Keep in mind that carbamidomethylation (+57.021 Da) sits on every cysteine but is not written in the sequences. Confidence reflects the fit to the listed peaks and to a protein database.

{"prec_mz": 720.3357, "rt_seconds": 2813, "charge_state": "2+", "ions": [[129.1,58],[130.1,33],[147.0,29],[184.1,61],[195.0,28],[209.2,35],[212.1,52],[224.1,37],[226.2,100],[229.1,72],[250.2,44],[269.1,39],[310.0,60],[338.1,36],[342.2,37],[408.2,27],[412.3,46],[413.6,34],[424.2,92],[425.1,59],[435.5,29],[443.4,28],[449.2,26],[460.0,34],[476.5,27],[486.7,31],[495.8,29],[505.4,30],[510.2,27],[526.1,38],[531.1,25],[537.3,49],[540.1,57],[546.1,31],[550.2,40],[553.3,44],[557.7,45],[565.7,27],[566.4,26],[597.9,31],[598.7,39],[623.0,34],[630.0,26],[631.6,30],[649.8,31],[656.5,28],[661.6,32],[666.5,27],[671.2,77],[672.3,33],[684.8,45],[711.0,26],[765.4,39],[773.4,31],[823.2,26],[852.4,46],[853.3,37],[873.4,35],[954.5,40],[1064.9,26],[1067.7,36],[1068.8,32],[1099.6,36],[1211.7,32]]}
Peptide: NNGSNTSNNINYK 0.99
PTMs: none | Elemental formula: C57H90N20O24 | Monoisotopic mass: 1438.6437 Da | Error: +9.1 ppm | Intensity explained: 23% | Bonds covered: 7 of 12 | Protein: Uncharacterized membrane protein TOS7 (TOS7, Q08157) | Location: 331-343
Peak labels: y1-H2O+ = 129.1, y1+ = 147.0, b2-NH3+ = 212.1, b2+ = 229.1, b3-NH3+ = 269.1, y2+ = 310.0, y3+ = 424.2, y4+ = 537.3, y6+ = 765.4, y7+ = 852.4, y11+ = 1211.7

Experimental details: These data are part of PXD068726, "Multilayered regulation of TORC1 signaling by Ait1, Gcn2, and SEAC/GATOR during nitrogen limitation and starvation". Species of origin: Saccharomyces cerevisiae. Digest: trypsin. What were the spectra measured on? Orbitrap Fusion Lumos. The fragment scans are low resolution (about ±0.5 m/z).